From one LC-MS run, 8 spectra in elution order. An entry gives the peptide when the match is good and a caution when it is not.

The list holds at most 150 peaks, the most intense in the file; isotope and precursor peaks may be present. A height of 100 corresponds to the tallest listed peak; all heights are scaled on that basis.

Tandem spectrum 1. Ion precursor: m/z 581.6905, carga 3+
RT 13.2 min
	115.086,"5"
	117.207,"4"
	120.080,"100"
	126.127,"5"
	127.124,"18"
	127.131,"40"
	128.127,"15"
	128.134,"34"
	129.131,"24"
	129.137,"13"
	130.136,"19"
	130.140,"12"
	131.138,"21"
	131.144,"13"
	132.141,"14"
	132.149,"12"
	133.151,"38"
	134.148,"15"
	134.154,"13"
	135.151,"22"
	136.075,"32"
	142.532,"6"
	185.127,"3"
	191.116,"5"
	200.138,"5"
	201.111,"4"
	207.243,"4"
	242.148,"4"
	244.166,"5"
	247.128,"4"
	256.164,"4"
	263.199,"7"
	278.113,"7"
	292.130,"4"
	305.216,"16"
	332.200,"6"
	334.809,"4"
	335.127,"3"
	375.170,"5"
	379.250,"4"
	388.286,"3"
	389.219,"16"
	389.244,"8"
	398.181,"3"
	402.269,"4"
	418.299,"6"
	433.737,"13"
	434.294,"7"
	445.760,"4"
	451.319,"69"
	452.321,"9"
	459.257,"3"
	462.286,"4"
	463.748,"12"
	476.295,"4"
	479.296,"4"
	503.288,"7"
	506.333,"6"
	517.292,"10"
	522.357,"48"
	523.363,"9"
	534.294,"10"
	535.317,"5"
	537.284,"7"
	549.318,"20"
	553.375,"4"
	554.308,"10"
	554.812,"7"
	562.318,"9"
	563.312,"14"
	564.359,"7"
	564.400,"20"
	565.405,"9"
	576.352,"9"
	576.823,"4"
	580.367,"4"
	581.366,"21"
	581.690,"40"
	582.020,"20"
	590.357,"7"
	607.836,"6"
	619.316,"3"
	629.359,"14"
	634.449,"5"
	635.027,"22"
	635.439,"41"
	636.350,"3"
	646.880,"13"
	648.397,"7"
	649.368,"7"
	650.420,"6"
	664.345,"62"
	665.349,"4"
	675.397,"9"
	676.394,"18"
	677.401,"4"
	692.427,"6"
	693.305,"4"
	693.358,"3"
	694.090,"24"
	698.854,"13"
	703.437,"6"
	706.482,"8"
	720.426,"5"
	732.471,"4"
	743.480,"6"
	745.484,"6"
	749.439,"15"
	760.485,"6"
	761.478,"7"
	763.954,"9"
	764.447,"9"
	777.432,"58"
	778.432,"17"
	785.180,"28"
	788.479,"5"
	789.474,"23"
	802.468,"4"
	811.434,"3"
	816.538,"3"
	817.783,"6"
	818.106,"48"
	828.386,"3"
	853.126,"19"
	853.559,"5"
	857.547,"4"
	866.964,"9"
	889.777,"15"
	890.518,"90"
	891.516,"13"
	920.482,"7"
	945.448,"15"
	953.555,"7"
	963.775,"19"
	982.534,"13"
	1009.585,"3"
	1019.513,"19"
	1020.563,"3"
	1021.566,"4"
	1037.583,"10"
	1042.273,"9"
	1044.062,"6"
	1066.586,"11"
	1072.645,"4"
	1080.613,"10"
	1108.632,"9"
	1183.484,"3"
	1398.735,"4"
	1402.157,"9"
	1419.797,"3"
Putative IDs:
1. (tmtpro)-ETELIFALAK(tmtpro) (very high)
Chemical formula: C69[13C]14H137N13[15N]4O22; Share of listed intensity explained: 52%
Labelled peaks: imm(F) 120.08, b5 890.52, y1 451.32, b3 664.35, b4 777.43, y2 522.36, y3 635.44, parent+++ 581.69, tag reporter 127.13, tag reporter 133.15, tag reporter 128.13, tag reporter 129.13, tag reporter 135.15, tag reporter 131.14, parent+++ iso1 582.02, tag reporter 130.14, tag reporter 127.12, b4 iso1 778.43, tag ion 305.22, tag reporter 128.13, tag reporter 134.15, a4 749.44, tag reporter 132.14, tag reporter 129.14, b5 iso1 891.52, tag reporter 134.15, tag reporter 131.14, tag reporter 130.14, tag reporter 132.15, b6 1037.58, b2-H2O 517.29, y1 iso1 452.32, y2 iso1 523.36, b7 1108.63, y4 706.48, internal-ELIF 503.29, y1-NH3 434.29, tag reporter 126.13, y5 853.56, internal-ALA 256.16, b3 iso1 665.35, a3 636.35, a6 1009.59

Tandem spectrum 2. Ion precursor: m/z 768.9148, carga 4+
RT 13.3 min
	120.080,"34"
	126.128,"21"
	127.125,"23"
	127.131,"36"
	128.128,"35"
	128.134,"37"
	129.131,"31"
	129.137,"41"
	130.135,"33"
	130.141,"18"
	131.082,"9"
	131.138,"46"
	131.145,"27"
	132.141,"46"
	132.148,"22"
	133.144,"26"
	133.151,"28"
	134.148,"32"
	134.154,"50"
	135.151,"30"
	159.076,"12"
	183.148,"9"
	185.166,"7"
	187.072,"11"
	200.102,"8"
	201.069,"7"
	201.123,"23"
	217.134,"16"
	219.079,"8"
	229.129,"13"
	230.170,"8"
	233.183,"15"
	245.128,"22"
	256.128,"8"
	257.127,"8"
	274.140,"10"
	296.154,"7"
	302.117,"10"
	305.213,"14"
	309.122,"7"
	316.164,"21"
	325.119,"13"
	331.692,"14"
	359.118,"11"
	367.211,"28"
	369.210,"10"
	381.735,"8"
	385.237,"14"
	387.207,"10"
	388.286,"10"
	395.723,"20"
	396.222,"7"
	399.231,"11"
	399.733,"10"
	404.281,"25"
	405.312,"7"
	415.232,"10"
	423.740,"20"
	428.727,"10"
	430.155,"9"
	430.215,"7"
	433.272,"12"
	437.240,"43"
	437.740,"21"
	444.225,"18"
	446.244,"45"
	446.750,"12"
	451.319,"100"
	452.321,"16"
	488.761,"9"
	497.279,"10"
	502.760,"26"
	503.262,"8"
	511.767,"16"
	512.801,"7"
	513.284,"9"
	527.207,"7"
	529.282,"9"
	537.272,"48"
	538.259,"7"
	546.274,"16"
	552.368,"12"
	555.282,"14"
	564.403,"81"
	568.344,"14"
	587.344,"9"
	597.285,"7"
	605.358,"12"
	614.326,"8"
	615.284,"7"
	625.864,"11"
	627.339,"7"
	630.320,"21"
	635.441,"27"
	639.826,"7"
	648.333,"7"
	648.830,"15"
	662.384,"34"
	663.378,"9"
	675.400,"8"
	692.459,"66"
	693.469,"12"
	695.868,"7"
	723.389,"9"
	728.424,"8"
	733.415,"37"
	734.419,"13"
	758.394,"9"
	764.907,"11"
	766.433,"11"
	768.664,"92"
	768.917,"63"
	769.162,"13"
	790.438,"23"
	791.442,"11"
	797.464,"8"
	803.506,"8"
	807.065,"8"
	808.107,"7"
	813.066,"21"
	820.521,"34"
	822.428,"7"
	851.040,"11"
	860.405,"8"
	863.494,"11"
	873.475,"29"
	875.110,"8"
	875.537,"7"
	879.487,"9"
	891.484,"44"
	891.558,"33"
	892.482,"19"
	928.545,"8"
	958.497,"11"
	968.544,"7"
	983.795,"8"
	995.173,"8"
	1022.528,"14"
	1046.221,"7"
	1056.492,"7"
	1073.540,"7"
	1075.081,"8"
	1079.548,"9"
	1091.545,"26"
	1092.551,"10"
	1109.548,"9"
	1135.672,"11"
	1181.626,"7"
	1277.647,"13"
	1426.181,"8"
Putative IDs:
1. (tmtpro)-VSNGAGTMSVSLVADENPFAQGALK(tmtpro) isolated at M+1 (very high)
Chemical formula: C121[13C]14H221N31[15N]4O43S; Share of listed intensity explained: 64%
Labelled peaks: y1 451.32, parent++++ 768.66, y2 564.40, y4 692.46, parent++++ iso1 768.92, tag reporter 134.15, tag reporter 132.14, tag reporter 131.14, b7 891.48, tag reporter 129.14, tag reporter 128.13, b5 733.42, tag reporter 127.13, tag reporter 128.13, y5 820.52, b4 662.38, imm(F) 120.08, tag reporter 130.14, y6 891.56, tag reporter 134.15, tag reporter 129.13, tag reporter 135.15, b7-H2O 873.48, tag reporter 133.15, tag reporter 131.15, y3 635.44, tag reporter 133.14, b9-H2O 1091.55, b1 404.28, internal-SL 201.12, b6 790.44, tag reporter 127.13, tag reporter 132.15, internal-PF 245.13, tag reporter 126.13, internal-PFA 316.16, b7 iso1 892.48, tag reporter 130.14, internal-PFAQ 444.23, y1 iso1 452.32, internal-PF-CO 217.13, y8++ 568.34, tag ion 305.21, b8 1022.53, b5 iso1 734.42, b11-H2O 1277.65, parent++++ iso2 769.16, b3 605.36, internal-GT 159.08, y4 iso1 693.47, internal-DEN 359.12, b6 iso1 791.44, internal-AD 187.07, y8 1135.67, a7 863.49, b9-H2O iso1 1092.55, internal-SVS 274.14, internal-GT-CO 131.08, internal-ADEN 430.16, b3-H2O 587.34, b9 1109.55, internal-AQG 257.13, internal-AQ 200.10, internal-MS 219.08, internal-SVS-H2O 256.13, internal-MS-H2O 201.07

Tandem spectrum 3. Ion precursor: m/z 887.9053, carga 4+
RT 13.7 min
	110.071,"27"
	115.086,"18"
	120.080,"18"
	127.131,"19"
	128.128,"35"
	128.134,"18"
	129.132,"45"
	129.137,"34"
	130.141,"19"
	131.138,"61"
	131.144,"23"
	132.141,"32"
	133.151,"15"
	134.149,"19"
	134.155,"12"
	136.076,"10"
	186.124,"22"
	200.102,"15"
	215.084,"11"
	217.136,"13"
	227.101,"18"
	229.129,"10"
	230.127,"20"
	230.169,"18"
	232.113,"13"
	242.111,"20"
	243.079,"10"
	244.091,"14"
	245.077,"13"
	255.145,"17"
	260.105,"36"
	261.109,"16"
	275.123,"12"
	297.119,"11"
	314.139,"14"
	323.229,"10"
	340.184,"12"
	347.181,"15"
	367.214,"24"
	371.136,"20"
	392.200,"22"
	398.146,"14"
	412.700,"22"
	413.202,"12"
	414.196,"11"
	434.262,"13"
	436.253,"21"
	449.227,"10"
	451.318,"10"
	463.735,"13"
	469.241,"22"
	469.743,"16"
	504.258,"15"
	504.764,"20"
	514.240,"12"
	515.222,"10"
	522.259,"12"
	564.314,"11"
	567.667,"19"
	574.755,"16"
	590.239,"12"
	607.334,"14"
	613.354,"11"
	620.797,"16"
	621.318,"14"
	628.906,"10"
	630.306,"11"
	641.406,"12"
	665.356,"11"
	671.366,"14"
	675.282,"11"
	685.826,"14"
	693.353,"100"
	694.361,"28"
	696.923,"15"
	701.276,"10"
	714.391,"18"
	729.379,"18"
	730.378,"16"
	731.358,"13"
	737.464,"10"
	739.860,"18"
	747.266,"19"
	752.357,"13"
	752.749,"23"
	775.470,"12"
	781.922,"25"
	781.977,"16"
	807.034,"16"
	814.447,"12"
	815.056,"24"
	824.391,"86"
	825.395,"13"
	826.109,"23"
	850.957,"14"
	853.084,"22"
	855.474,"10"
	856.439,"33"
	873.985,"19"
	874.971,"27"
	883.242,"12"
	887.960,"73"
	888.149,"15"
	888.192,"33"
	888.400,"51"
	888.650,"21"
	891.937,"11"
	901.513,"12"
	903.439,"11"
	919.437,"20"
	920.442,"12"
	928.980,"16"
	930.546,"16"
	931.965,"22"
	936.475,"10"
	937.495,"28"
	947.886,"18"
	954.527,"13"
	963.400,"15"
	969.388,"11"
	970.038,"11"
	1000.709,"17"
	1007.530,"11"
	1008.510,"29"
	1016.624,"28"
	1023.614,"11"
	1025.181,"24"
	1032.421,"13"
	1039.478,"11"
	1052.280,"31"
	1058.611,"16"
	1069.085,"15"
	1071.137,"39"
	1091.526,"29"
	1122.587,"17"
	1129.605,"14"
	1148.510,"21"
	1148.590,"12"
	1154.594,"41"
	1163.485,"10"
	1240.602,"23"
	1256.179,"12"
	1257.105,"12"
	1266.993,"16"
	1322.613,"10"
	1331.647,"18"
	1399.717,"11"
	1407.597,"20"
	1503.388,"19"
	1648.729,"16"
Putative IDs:
1. (tmtpro)-MQEMIARMQAQ(deam)MQMQMQGGDGDGGALGHHV (very low)
2. (tmtpro)-MQEMIARMQ(deam)AQMQMQMQGGDGDGGALGHHV (very low)
3. (tmtpro)-MQEMIARMQAQMQ(deam)MQMQGGDGDGGALGHHV (very low)
4. (tmtpro)-MQEMIARMQAQMQMQ(deam)MQGGDGDGGALGHHV (very low)
Labelled peaks for the first candidate: b3 693.35, b4 824.39, tag reporter 131.14, tag reporter 129.13, tag reporter 128.13, tag reporter 129.14, tag reporter 132.14, b6 1008.51, b3 iso1 694.36, imm(H) 110.07, tag reporter 131.14, y3 392.20, b1 436.25, y13 1148.51, y10 919.44, y15 1407.60, tag reporter 134.15, tag reporter 127.13, tag reporter 130.14, tag reporter 128.13, y2 255.15, y13++ 574.76, y19++ 963.40, tag reporter 133.15, b4 iso1 825.40, y10 iso1 920.44, tag reporter 134.16, b2 564.31, a3 665.36, y4 449.23

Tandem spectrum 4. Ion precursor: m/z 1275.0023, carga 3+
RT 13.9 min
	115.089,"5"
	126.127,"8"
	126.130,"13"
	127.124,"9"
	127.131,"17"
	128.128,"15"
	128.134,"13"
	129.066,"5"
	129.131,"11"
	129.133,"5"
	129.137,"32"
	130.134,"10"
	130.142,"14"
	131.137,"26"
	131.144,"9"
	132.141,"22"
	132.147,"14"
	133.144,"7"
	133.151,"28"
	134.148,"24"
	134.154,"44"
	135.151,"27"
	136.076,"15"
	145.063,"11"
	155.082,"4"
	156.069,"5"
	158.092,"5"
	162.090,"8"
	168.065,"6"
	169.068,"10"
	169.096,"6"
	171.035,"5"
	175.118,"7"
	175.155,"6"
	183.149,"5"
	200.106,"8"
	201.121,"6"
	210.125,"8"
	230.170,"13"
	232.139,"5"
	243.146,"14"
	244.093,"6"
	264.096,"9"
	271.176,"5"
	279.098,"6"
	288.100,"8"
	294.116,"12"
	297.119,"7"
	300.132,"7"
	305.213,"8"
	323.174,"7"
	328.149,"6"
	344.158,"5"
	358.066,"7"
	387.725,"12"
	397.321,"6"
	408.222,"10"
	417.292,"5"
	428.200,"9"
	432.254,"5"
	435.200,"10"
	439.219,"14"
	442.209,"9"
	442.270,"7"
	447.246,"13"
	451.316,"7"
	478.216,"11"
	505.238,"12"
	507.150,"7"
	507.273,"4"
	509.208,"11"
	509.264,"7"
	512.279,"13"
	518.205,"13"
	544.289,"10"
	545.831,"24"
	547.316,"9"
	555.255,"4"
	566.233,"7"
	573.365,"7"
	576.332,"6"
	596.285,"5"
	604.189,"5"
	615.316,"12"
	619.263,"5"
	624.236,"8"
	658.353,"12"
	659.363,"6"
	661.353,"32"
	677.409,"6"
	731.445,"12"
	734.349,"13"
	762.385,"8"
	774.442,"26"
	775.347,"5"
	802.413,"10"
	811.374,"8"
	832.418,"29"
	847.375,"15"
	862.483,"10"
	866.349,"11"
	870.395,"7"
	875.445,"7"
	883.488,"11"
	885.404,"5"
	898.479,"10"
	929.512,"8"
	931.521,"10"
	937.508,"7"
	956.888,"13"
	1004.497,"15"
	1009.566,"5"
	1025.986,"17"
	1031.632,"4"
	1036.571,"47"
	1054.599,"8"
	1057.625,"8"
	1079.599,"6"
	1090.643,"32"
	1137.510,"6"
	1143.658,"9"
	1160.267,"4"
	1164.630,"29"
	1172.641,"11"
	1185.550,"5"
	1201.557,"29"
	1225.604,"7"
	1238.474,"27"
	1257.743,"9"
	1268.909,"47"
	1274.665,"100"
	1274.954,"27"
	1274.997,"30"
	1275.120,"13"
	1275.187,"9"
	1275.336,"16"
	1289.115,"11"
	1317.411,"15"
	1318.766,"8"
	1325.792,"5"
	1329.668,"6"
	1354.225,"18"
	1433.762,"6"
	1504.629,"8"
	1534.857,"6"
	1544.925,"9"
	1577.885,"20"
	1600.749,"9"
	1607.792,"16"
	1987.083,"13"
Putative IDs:
1. (tmtpro)-QNNLYVQPYAC(cam)YELGC(cam)LLLDK(tmtpro)PETVGR isolated at M+1 (high)
Chemical formula: C158[13C]14H271N39[15N]4O50S2; Share of listed intensity explained: 45%
Labelled peaks: parent+++ 1274.67, b6 1036.57, tag reporter 134.15, b3 661.35, y7 1090.64, tag reporter 129.14, parent+++ iso1 1275.00, b7 1164.63, tag reporter 133.15, tag reporter 135.15, b4 774.44, tag reporter 131.14, tag reporter 134.15, y7++ 545.83, tag reporter 132.14, tag reporter 127.13, parent+++ iso2 1275.34, tag reporter 128.13, imm(Y) 136.08, tag reporter 130.14, tag reporter 132.15, tag reporter 128.13, tag reporter 126.13, y15-NH3 1987.08, internal-NNLY 505.24, y6 658.35, tag reporter 129.13, tag reporter 130.13, b2 547.32, tag reporter 131.14, y11 1544.93, tag reporter 127.12, tag ion 305.21, y14-NH3++ 929.51, tag reporter 126.13, y9 1318.77, b5 937.51, y1 175.12, tag reporter 133.14, y20++ 1329.67, internal-PET 328.15, tag reporter 129.13, y4 432.25, y2 232.14, y1-NH3 158.09

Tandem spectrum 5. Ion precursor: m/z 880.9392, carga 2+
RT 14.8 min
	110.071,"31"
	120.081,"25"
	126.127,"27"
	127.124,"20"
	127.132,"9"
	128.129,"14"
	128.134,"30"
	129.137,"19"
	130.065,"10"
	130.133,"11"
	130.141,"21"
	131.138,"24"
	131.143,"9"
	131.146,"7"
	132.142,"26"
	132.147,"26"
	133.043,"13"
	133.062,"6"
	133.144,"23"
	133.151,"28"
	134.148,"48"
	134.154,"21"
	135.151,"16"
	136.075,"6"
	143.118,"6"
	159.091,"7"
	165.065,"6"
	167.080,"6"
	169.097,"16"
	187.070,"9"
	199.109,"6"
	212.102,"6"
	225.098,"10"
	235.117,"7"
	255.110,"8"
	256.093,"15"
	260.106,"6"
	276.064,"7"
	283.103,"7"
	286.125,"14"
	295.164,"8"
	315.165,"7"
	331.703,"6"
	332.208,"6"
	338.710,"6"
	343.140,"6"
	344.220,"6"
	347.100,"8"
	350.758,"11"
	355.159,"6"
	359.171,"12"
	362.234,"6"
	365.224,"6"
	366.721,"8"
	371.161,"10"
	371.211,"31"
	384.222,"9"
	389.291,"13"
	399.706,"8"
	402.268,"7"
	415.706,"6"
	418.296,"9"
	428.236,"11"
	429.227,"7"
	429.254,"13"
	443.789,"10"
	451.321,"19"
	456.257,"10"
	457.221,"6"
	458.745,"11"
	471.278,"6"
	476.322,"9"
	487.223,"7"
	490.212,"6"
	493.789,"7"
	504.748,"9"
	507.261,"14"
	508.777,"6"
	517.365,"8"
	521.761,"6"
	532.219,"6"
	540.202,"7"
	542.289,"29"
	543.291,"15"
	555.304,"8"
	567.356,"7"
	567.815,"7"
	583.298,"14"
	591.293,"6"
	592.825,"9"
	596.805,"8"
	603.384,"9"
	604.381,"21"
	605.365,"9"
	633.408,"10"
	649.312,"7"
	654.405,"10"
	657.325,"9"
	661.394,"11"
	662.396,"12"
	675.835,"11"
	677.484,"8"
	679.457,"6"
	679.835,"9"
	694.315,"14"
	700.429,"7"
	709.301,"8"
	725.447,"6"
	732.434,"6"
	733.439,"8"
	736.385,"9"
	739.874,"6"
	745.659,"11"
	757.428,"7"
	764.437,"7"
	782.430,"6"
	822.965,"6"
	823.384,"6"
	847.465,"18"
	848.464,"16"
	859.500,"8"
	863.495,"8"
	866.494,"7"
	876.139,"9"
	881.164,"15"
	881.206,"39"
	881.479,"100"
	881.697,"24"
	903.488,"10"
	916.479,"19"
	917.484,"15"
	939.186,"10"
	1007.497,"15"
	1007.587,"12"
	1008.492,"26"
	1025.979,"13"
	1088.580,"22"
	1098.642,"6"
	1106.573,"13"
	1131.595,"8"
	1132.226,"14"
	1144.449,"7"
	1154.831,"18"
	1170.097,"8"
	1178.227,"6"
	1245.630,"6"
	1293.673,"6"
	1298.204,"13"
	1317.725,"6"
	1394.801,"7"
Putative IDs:
1. (tmtpro)-GLWADC(cam)VMATGLY (low)
Labelled peaks: tag reporter 134.15, tag reporter 128.13, tag reporter 133.15, tag reporter 126.13, tag reporter 132.15, tag reporter 132.14, tag reporter 131.14, tag reporter 133.14, tag reporter 130.14, tag reporter 134.15, tag reporter 127.12, tag reporter 129.14, b5 847.47, b5 iso1 848.46, tag reporter 135.15, b6 1007.50, tag reporter 128.13, imm(C(cam)) 133.04, b7 1106.57, b3 661.39, tag reporter 130.13, a3 633.41, tag reporter 127.13, tag reporter 131.14, y2 295.16, tag reporter 131.15, imm(W) 159.09, imm(Y) 136.08, b1 362.23, b4 732.43

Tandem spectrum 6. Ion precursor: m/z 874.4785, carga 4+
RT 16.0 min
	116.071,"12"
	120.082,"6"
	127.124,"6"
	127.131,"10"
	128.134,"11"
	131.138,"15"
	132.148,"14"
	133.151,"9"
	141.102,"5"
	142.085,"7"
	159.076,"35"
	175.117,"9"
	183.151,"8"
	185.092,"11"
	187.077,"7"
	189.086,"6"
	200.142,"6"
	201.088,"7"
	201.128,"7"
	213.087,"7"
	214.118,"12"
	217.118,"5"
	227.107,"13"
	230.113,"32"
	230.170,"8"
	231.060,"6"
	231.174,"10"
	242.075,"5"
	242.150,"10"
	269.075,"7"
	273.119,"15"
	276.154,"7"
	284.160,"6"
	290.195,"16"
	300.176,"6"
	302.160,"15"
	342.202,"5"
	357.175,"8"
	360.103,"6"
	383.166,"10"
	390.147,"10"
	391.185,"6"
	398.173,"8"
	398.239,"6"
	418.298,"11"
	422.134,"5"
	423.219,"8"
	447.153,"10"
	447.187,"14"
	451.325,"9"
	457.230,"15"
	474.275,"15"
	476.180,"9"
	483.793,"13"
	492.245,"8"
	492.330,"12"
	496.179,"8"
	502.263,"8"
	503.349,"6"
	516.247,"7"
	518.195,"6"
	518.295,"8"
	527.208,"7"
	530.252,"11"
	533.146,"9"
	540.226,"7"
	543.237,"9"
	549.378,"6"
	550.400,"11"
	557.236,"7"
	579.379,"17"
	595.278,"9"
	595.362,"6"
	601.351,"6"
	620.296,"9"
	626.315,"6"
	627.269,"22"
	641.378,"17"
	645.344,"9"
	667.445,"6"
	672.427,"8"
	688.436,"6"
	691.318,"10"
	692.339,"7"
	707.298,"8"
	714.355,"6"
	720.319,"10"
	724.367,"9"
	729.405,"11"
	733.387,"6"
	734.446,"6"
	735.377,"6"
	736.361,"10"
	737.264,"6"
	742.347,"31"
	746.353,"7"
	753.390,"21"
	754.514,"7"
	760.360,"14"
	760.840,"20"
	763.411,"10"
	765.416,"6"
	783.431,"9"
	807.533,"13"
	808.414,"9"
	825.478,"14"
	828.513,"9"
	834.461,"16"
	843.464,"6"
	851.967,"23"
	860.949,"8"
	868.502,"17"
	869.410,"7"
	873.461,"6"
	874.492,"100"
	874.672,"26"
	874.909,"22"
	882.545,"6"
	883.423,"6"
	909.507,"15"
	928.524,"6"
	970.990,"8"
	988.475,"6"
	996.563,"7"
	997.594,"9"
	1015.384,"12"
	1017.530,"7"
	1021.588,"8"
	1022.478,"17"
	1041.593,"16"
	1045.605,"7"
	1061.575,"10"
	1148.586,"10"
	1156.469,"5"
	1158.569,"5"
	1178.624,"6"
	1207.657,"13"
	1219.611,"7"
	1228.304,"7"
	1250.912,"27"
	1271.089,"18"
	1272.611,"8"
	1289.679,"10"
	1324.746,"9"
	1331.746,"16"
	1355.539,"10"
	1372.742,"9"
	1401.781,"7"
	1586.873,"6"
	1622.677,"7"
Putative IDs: unidentified

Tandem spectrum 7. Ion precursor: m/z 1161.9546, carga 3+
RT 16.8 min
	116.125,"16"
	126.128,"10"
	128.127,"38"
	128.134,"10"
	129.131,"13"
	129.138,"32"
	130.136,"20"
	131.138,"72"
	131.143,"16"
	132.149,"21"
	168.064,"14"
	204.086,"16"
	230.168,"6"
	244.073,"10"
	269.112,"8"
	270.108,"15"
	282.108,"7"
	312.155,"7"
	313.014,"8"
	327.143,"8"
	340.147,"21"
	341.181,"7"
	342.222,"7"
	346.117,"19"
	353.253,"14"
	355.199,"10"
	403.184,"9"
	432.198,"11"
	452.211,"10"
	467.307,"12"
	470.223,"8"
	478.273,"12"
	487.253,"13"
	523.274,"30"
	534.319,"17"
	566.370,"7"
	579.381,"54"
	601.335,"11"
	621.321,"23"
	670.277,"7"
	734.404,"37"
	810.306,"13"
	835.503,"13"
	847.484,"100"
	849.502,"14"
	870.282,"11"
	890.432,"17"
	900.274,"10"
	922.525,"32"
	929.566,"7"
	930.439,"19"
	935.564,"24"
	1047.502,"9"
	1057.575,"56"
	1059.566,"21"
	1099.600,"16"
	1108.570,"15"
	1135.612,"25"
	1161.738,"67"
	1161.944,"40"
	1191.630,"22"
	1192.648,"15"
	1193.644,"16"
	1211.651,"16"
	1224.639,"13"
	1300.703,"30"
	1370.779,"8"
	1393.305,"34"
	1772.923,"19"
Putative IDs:
1. (tmtpro)-AGTEALPDGLSVEDILNLLGM(ox)ESAANQK(tmtpro) isolated at M+3 (high)
Chemical formula: C137[13C]14H252N34[15N]4O52S; Share of listed intensity explained: 43%
Labelled peaks: b6 847.48, tag reporter 131.14, y2 579.38, tag reporter 128.13, b5 734.40, y6 922.53, tag reporter 129.14, y9-CH4SO 1191.63, tag reporter 132.15, b8 1059.57, tag reporter 130.14, b15 1772.92, b3 534.32, y20++ 1211.65, tag reporter 131.14, internal-PDG 270.11, y5 835.50, tag reporter 129.13, tag reporter 126.13, tag reporter 128.13, internal-PDGLS 470.22

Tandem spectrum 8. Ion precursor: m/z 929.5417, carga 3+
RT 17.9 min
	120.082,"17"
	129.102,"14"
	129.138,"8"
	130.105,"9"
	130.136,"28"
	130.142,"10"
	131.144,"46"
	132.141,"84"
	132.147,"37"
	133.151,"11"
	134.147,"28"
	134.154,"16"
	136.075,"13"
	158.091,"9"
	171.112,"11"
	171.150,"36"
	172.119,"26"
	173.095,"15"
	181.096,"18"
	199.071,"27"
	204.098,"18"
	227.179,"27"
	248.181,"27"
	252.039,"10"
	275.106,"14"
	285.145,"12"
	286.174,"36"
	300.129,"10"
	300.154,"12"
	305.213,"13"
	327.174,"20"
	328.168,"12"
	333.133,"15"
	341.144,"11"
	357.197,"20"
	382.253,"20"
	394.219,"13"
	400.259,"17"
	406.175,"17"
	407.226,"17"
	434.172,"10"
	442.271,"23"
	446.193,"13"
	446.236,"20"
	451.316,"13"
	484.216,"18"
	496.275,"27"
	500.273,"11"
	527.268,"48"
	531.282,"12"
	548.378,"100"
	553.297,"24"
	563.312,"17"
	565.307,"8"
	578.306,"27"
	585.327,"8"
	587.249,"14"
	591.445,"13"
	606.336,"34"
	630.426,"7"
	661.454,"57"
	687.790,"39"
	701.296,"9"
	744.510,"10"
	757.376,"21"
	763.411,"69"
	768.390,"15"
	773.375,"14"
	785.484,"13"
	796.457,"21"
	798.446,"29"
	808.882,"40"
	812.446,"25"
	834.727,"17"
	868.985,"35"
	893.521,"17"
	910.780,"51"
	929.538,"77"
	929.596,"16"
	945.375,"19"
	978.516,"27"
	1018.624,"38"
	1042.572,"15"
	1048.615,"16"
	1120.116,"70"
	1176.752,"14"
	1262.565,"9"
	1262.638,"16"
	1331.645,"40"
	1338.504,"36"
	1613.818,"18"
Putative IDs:
1. TALLDAAGVASLLTTAEVVVTEIPK(tmtpro) (high)
Chemical formula: C119[13C]7H217N27[15N]2O40; Share of listed intensity explained: 30%
Labelled peaks: y2 548.38, tag reporter 132.14, parent+++ 929.54, y3 661.45, tag reporter 131.14, tag reporter 132.15, b3 286.17, tag reporter 134.15, tag reporter 130.14, b5-H2O 496.28, b9 812.45, tag reporter 134.15, b2 173.10, tag ion 305.21, y1 451.32, tag reporter 133.15, tag reporter 130.14, b6 585.33, tag reporter 129.14

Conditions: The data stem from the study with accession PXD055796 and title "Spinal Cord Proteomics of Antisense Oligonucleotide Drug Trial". Organism(s): Homo sapiens. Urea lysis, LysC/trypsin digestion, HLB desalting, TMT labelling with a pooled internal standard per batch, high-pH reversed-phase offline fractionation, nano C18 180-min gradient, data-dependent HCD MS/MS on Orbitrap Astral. Sample details: run type: fraction series; material: spinal cord tissue; extract: high-pH reversed-phase peptide fraction; fraction: 05. The digesting enzyme was trypsin. Tandem mass spectra were obtained on Orbitrap Astral by means of HCD fragmentation.